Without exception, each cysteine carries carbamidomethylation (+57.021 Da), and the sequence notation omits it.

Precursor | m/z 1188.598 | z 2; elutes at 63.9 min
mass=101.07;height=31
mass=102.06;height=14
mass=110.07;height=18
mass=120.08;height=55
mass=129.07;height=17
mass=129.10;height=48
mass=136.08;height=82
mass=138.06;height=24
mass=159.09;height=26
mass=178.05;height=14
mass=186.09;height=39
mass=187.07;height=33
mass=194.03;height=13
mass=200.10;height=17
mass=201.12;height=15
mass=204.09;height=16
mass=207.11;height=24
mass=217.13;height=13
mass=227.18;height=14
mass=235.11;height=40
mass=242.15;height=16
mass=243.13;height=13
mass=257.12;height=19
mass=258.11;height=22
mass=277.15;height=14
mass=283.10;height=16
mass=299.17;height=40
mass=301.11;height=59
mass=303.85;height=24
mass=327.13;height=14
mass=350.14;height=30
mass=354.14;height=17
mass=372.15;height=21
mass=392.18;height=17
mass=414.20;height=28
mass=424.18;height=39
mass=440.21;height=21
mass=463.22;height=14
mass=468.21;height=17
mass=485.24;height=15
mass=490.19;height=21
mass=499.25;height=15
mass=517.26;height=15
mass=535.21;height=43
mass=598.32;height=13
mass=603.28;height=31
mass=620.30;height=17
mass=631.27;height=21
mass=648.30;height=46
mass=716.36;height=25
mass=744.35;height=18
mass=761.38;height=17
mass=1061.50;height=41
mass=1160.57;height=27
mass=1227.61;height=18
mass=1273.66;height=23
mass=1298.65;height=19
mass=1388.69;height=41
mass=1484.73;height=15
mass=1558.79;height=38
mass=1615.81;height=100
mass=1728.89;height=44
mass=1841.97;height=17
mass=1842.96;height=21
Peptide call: YADGQLLGGLDIVREMQQAGEL
Probability correct: 99%
Formula: C102H166N28O35S | Share of listed intensity explained: 65% | Cleavages seen: 11 of 21 | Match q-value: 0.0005 | Measured neutral mass: 2375.181 Da | Peptide ends: one end was not made by the enzyme
Assigned peaks: 1615.81: y15, 136.08: Y immonium, 301.11: internal DGQ, 648.30: b6, 1728.89: y16, 535.21: b5, 1388.69: y12, 1061.50: y9, 299.17: internal GQL, 235.11: b2, 186.09: internal GQ, 1558.79: y14, 187.07: internal AD, 101.07: Q immonium, 350.14: b3, 414.20: internal DGQL, 1160.57: y10, 207.11: a2, 1273.66: y11, 258.11: internal AGE, 372.15: internal ADGQ, 631.27: b6-NH3, 1842.96: y17 13C, 257.12: internal QQ, 744.35: b7-NH3, 620.30: a6, 761.38: b7, 129.07: internal AG, 1841.97: y17, 200.10: internal QA, 242.15: internal QL, 499.25: y5-H2O, 517.26: y5, 227.18: internal LL, 102.06: E immonium, 243.13: y2-H2O

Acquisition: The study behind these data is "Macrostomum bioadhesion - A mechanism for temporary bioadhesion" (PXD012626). The origin of the sample is Macrostomum lignano. The study identifies the proteins behind temporary adhesion in the flatworm Macrostomum lignano. Adhesive footprints from intact and tail-amputated worms, deglycosylated tail tissue, and lectin PNA pull-downs with blocked-lectin controls were analysed by LC-MS/MS after digestion with different proteases. Sample conditions: strain: DV1; material: tail tissue; extract: deglycosylated. The protease here was Lys-N. The spectra come from Q Exactive, and fragmentation was by HCD.